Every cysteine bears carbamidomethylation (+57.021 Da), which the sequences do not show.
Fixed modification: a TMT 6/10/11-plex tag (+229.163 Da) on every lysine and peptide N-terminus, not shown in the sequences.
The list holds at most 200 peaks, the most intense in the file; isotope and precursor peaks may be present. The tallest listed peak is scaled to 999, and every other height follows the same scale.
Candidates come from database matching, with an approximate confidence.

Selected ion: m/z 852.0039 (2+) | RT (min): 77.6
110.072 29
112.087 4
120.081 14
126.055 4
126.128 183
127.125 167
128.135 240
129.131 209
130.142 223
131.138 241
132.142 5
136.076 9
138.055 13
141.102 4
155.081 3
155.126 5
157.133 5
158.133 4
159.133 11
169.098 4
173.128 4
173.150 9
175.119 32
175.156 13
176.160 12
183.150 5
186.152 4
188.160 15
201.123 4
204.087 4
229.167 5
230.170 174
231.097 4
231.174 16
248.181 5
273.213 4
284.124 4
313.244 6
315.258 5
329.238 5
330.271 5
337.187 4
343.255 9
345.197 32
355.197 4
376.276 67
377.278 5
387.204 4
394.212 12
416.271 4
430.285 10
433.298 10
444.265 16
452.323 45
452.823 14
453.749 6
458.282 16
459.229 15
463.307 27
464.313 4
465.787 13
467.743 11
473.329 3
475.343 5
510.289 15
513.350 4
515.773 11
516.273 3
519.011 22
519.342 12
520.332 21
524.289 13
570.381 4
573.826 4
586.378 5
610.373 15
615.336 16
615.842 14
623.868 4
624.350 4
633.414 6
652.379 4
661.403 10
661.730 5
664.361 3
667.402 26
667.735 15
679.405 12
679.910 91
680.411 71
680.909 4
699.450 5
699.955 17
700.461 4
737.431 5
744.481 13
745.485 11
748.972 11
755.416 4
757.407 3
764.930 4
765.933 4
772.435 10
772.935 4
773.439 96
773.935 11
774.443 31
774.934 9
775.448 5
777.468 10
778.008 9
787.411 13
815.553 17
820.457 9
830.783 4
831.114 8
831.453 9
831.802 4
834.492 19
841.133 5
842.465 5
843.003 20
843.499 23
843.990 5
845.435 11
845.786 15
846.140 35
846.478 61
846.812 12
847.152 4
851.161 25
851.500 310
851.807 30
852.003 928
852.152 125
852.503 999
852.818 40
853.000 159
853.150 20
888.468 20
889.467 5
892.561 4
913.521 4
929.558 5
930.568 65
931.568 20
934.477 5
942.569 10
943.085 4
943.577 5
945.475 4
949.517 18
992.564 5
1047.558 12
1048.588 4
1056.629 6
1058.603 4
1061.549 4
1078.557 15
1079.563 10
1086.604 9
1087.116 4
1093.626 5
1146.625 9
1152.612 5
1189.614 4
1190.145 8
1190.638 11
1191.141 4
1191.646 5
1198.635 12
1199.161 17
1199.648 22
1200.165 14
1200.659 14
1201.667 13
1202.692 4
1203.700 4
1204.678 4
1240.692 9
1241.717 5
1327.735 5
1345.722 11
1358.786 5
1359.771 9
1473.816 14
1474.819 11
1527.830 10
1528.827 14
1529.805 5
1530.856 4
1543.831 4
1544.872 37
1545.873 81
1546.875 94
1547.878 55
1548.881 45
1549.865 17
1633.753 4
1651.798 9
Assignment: DLKDYFSK - near certain
Mods: only the fixed ones
Calculated monoisotopic mass: 1701.9910 Da
Error: +1.3 ppm
Intensity explained: 66%
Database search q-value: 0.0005
Protein: Heterogeneous nuclear ribonucleoprotein D0 (Hnrnpd, Q60668)
Species: Mus musculus
Residues whose order the peaks leave open: none
Ions assigned:
376.28  y1
463.31  y2
610.37  y3
773.44  y4
888.47  y5
1358.79  y7
679.91  y7(2+)
345.20  b1
458.28  b2
815.55  b3
930.57  b4
465.79  b4(2+)
1093.63  b5
1240.69  b6
1327.74  b7
664.36  b7(2+)
755.42  y4-H2O
430.29  a2
843.00  p-H2O(2+)
852.00  p(2+)
586.38  internal LKD
120.08  Imm-F
136.08  Imm-Y
230.17  whole tag
126.13  reporter ion
127.13  reporter ion
128.14  reporter ion
129.13  reporter ion
130.14  reporter ion
131.14  reporter ion
132.14  reporter ion+i
231.17  whole tag+i
377.28  y1+i
464.31  y2+i
680.41  y7(2+)+i
680.91  y7(2+)+2i
774.44  y4+i
775.45  y4+2i
843.50  p-H2O(2+)+i
852.50  p(2+)+i
853.00  p(2+)+2i
889.47  y5+i
931.57  b4+i

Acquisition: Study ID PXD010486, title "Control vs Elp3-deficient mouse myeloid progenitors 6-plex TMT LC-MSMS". The sample analysed here came from Mus musculus. FACS-sorted Lin- Sca1- Kit+ cells; RIPA lysis, methanol-chloroform precipitation, TCEP/iodoacetamide, trypsin; TMT 6-plex labelling, offline C18 reversed-phase fractionation into 10 pools; nanoLC C18, Q Exactive Plus, top-20 DDA HCD. Sample details: material: bone marrow myeloid progenitor cells (Lineage- Sca1- Kit+); genotypes mixed: control (Elp3 floxed) and Elp3-deficient (Elp3 floxed vav-iCre), 3 each. Digestion: trypsin.